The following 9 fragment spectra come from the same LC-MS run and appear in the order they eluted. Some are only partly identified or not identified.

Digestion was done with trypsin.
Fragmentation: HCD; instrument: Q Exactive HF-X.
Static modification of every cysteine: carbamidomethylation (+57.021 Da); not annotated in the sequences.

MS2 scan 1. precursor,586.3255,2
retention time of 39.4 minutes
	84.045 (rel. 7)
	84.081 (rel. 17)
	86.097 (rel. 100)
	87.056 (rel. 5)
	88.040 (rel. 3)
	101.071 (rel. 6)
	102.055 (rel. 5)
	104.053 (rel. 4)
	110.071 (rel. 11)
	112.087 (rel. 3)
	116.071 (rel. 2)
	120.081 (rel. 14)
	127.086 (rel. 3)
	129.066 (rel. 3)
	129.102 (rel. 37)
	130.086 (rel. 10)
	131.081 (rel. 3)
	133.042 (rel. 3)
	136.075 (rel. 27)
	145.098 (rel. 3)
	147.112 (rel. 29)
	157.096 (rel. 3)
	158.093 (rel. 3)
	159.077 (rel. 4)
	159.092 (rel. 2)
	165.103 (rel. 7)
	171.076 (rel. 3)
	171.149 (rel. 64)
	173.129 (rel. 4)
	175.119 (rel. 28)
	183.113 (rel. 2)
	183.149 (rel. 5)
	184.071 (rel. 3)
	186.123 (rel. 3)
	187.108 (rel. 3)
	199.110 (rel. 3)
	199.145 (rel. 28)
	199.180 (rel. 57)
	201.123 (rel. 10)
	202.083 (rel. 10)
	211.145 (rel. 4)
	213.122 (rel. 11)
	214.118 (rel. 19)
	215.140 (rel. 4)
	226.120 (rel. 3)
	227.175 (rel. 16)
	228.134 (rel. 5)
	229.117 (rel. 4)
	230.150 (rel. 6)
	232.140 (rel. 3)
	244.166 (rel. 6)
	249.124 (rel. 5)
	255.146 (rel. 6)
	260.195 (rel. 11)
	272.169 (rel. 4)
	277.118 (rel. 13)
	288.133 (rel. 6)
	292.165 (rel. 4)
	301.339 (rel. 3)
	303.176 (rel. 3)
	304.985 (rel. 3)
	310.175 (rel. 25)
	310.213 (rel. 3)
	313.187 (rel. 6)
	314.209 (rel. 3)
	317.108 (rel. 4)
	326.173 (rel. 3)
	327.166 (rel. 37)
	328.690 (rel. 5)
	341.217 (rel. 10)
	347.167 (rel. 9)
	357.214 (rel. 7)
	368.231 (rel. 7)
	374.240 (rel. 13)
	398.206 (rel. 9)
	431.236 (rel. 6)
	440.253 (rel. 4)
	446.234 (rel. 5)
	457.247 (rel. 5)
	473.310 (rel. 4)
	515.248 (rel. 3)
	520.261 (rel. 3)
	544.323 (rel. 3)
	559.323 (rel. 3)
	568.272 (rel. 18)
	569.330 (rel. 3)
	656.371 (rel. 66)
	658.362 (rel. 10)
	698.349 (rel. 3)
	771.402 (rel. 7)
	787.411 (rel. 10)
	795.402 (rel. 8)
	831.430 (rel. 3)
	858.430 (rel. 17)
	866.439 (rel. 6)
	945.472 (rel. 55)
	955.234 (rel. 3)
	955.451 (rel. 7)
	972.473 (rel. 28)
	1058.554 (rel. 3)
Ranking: not identified

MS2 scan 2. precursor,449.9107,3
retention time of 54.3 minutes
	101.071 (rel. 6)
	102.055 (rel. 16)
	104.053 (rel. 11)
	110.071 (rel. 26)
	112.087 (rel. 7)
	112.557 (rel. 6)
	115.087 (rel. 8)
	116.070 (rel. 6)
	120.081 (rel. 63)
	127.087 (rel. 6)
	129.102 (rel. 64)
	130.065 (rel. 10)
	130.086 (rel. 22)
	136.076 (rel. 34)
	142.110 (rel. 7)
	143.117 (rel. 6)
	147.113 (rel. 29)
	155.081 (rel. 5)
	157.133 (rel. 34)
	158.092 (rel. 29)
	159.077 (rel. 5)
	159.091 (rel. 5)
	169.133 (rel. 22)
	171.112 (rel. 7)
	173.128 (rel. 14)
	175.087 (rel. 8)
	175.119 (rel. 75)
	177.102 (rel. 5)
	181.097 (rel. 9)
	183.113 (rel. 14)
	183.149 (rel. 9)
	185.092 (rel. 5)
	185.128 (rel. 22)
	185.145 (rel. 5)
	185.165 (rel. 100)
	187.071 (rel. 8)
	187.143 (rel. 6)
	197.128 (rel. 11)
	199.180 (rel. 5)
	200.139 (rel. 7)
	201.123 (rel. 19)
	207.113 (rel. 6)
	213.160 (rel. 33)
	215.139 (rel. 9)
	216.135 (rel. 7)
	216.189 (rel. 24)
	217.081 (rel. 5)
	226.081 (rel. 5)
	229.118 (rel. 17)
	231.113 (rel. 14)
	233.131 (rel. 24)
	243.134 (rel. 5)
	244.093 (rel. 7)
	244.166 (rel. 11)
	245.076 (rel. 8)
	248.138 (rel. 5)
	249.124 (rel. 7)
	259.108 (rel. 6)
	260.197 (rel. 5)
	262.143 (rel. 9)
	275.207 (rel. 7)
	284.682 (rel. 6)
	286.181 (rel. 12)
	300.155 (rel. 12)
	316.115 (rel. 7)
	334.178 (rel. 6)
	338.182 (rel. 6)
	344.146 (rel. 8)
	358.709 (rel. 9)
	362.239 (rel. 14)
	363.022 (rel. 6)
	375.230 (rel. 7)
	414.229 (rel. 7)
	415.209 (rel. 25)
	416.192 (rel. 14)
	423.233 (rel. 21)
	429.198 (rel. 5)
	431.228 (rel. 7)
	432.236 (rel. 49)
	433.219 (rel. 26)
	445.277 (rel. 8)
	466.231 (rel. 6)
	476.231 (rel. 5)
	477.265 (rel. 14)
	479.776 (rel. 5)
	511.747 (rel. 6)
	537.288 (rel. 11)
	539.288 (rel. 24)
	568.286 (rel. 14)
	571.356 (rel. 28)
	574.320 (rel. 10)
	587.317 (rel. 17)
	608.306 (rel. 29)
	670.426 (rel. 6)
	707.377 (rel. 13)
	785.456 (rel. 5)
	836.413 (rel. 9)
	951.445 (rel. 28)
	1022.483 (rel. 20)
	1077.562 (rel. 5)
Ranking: no peptide assigned

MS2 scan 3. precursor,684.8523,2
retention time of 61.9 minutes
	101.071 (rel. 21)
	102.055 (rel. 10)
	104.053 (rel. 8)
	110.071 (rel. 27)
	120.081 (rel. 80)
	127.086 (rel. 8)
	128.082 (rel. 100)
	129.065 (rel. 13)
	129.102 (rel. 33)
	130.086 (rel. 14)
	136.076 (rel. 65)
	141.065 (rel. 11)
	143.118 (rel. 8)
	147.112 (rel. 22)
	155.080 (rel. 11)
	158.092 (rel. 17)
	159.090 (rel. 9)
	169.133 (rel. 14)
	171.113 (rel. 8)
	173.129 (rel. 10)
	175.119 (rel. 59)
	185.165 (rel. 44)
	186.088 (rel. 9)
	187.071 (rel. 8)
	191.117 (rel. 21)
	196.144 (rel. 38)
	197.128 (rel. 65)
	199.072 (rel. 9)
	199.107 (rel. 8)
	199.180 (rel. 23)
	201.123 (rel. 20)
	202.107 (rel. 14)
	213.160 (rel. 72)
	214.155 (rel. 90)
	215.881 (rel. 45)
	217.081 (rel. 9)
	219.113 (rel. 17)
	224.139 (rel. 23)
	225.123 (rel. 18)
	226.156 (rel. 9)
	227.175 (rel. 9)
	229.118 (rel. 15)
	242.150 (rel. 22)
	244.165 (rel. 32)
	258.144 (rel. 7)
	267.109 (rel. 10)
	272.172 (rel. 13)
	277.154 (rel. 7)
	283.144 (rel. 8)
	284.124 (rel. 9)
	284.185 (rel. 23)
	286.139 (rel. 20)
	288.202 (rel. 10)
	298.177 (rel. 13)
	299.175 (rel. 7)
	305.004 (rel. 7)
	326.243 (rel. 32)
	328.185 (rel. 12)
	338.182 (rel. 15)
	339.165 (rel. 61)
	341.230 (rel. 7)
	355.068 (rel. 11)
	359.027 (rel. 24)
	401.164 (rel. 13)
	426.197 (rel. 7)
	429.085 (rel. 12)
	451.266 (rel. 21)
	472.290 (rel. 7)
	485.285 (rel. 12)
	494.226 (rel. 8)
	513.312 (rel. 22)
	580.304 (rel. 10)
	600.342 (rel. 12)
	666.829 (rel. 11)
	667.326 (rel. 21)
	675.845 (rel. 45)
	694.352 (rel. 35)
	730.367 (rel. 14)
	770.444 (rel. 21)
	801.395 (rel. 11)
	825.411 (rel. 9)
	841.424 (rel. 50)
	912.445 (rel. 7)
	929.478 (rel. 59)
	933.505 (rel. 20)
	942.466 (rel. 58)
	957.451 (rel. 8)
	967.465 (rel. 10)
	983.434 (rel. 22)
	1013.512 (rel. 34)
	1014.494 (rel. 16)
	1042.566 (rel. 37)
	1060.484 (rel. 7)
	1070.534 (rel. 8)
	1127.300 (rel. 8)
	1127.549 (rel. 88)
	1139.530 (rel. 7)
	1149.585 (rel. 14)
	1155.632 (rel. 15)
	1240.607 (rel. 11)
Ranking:
1. FASEYGLQSLPR at M+1 (85%)
Backbone bonds with an ion: 8 of 11
Assignments: y1 (175.119), y2 (272.172), y4 (472.290), y5 (600.342), y7 (770.444), y8 (933.505), y10 (1149.585), b2 (219.113), b9 (983.434), y1-NH3 (158.092), a2 (191.117), prec-NH3^2+ (675.845), immonium Q (101.071), immonium E (102.055), immonium F (120.081), immonium Y (136.076)

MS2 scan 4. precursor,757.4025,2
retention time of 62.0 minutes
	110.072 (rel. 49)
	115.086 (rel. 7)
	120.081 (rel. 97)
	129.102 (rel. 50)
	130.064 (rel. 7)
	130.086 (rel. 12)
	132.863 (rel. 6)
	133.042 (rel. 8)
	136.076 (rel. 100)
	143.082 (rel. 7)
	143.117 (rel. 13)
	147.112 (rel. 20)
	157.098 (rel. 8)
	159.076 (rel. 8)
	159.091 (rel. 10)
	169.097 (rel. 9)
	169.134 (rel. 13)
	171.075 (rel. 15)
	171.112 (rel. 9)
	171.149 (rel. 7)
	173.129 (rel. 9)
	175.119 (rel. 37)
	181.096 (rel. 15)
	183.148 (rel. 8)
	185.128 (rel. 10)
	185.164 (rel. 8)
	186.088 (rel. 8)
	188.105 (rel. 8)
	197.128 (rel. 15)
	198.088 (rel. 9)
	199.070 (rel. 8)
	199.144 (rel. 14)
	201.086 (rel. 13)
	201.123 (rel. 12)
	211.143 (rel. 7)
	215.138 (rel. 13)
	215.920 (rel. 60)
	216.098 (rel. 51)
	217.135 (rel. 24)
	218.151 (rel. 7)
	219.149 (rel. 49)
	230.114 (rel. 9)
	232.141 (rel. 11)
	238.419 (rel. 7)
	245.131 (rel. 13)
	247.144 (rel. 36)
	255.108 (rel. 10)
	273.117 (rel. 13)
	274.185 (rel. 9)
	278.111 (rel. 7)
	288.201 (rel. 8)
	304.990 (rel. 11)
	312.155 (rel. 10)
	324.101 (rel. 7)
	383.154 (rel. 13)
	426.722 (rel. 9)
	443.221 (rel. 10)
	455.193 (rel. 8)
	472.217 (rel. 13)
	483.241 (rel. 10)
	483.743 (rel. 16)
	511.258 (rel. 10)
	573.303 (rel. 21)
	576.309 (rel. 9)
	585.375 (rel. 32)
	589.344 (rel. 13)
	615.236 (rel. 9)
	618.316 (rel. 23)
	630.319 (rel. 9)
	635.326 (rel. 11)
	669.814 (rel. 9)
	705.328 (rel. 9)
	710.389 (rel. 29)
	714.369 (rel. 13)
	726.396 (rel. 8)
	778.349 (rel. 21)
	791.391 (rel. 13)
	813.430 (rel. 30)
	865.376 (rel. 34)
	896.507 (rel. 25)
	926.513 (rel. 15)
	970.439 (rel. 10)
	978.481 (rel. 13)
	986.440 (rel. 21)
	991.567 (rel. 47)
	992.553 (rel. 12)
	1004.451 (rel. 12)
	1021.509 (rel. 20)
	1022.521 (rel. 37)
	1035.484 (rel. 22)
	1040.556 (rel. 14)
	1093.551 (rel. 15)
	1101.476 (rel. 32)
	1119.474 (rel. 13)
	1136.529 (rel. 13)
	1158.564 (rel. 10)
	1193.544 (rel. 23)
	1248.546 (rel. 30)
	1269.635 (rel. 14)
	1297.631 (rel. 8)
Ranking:
1. MLTQNISHGLMLR (90%)
Backbone bonds with an ion: 8 of 12
Assignments: y1 (175.119), y2 (288.201), y5 (589.344), y6 (726.396), y7 (813.430), y8 (926.513), y9 (1040.556), y11^2+ (635.326), b2 (245.131), a2 (217.135), immonium H (110.072)

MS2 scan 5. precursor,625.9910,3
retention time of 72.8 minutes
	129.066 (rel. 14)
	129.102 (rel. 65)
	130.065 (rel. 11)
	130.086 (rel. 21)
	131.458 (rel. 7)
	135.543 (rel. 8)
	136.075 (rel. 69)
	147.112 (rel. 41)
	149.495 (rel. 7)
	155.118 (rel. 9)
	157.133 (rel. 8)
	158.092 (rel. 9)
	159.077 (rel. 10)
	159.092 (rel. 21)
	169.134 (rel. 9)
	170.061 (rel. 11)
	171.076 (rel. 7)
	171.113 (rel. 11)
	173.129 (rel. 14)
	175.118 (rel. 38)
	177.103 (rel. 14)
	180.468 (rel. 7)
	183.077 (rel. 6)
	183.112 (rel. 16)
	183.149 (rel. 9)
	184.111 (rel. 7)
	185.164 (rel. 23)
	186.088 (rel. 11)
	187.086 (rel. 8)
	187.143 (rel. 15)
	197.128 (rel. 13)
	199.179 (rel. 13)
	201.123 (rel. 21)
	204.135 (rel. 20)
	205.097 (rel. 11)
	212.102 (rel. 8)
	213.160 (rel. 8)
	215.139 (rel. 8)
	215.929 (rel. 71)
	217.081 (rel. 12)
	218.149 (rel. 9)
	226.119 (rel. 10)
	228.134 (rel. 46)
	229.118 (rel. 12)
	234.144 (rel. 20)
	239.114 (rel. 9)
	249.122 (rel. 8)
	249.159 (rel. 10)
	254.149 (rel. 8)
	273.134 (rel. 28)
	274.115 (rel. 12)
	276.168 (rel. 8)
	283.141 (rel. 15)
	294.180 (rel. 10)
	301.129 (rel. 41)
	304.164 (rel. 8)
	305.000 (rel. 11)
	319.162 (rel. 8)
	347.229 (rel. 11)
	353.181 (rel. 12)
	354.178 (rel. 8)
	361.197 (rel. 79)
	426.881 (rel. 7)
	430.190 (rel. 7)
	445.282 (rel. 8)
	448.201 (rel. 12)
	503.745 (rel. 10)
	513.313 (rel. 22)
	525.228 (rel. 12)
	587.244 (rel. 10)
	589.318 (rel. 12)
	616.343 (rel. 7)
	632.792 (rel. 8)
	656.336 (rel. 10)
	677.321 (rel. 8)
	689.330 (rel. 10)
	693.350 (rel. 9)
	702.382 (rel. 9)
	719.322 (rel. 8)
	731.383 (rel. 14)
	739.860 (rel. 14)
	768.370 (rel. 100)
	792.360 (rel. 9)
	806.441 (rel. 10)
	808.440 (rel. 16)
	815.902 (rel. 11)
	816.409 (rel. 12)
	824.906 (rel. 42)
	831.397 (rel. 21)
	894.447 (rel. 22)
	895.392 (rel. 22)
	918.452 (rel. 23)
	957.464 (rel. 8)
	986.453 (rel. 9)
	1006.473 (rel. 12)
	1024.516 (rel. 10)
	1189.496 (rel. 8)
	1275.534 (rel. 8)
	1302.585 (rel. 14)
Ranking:
1. AGVLGTLED[Methyl]MRDEQLSK (40%)
2. AGVLGTLE[Methyl]DMRDEQLSK (25%)
3. AGVLGTLEDMRD[Methyl]EQLSK (10%)
4. AGVLGTLEDMRDE[Methyl]QLSK (5%)
Positional isomers that this scan does not fully resolve.
Assignments (best match): y1 (147.112), y2 (234.144), y3 (347.229), y8^2+ (503.745), y10^2+ (632.792), y11^2+ (689.330), y12^2+ (739.860), y13^2+ (768.370), y14^2+ (824.906), b2 (129.066), b3 (228.134), y1-H2O (129.102), y1-NH3 (130.086), y14-H2O^2+ (815.902), y14-NH3^2+ (816.409), y16-NH3^2+ (894.447)

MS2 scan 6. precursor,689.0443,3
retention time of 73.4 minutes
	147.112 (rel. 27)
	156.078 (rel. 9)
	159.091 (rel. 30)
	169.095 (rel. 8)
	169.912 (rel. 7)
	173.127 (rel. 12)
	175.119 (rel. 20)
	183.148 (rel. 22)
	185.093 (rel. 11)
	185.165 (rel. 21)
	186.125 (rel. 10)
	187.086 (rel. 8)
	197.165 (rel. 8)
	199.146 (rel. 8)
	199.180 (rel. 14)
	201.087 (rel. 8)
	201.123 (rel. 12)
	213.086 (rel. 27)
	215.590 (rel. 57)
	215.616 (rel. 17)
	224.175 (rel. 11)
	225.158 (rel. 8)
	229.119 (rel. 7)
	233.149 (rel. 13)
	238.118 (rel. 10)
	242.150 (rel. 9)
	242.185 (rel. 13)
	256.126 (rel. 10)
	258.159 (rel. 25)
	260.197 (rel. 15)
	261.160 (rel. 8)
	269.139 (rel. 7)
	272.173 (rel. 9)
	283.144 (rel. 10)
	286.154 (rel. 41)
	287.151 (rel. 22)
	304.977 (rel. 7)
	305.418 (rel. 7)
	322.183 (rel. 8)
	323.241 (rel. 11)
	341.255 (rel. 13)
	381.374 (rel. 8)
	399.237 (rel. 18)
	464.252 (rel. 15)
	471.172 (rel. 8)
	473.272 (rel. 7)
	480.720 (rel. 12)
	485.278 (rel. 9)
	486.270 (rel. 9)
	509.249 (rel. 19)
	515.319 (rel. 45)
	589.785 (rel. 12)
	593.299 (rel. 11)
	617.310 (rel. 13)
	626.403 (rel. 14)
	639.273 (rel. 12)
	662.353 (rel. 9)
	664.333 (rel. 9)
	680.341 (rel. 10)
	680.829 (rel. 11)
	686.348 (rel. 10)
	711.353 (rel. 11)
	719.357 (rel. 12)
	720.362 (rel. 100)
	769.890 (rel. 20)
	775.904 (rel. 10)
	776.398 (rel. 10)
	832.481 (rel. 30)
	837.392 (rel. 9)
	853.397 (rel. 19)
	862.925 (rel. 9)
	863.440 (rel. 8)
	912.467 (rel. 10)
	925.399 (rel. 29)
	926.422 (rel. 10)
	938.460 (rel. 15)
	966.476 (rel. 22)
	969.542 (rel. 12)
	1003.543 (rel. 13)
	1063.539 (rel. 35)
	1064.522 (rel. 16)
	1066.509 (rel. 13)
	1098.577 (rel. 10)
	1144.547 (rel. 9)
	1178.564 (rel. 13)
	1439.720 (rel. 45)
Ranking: none found

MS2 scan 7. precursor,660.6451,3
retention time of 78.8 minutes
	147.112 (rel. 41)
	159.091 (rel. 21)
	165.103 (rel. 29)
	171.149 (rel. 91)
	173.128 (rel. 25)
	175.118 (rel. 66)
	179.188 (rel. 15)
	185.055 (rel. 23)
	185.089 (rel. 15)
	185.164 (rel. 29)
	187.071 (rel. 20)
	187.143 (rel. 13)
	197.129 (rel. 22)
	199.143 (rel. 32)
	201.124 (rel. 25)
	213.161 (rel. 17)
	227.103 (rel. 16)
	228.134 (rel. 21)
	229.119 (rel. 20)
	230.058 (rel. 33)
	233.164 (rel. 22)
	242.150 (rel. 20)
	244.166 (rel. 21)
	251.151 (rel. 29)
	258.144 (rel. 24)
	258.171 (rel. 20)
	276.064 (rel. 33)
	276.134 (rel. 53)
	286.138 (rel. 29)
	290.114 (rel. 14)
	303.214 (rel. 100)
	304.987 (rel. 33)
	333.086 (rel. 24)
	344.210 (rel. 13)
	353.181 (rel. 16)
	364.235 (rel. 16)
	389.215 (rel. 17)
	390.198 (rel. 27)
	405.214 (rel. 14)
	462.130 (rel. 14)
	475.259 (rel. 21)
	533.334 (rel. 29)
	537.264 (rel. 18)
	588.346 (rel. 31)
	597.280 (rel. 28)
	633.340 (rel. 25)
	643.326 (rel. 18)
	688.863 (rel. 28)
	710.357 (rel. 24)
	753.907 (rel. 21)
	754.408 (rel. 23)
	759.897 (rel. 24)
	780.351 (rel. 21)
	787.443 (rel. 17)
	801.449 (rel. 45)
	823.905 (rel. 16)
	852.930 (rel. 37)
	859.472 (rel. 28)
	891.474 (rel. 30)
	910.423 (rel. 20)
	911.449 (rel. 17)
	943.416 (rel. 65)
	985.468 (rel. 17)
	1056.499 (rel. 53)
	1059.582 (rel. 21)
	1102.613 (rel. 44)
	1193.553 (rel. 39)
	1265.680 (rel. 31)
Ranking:
1. CDGEVILHLYN[Deamidated]QFGGEK (60%)
2. CDGEVILHLYNQ[Deamidated]FGGEK (35%)
Positional isomers that this scan does not fully resolve.
Assignments (best match): y1 (147.112), y4 (390.198), y5 (537.264), y7 (780.351), y8 (943.416), y9 (1056.499), y10 (1193.553), y10^2+ (597.280), y12^2+ (710.357), y13^2+ (759.897), y15^2+ (852.930), b2 (276.064), b3 (333.086), b4 (462.130), y2-H2O (258.144), int GEV (286.138), int ILH (364.235)

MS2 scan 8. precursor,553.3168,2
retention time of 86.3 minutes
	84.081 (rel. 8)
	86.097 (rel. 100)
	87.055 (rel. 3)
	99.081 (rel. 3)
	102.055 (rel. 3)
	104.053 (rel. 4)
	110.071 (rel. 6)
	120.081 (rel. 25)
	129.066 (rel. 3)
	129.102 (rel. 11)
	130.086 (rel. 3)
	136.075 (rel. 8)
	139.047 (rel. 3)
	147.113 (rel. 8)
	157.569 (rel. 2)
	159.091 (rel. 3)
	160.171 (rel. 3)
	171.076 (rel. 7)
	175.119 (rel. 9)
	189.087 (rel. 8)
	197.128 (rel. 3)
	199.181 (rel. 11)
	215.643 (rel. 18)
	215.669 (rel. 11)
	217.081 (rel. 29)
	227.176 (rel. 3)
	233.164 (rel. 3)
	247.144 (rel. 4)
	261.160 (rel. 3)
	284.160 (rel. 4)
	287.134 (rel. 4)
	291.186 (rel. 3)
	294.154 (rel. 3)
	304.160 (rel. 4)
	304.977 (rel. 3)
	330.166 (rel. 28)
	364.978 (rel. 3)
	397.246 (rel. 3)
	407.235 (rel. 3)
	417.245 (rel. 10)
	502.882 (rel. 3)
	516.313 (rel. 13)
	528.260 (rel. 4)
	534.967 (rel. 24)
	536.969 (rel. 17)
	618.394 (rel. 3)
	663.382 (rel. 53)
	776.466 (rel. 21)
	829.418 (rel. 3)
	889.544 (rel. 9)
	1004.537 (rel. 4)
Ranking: no confident match

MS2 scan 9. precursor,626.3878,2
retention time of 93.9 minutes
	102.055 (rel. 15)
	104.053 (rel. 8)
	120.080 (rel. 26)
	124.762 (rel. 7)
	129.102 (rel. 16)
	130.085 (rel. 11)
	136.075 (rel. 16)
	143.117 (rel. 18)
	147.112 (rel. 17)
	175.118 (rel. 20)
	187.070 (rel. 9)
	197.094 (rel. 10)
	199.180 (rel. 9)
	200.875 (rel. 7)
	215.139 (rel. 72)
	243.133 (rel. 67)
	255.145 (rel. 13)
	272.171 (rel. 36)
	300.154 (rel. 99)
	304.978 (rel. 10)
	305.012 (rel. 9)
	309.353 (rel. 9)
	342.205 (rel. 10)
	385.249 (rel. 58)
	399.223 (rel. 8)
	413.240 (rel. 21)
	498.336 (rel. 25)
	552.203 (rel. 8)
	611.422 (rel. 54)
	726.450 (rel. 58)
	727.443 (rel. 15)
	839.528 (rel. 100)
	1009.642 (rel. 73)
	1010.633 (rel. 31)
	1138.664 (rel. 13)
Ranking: unidentified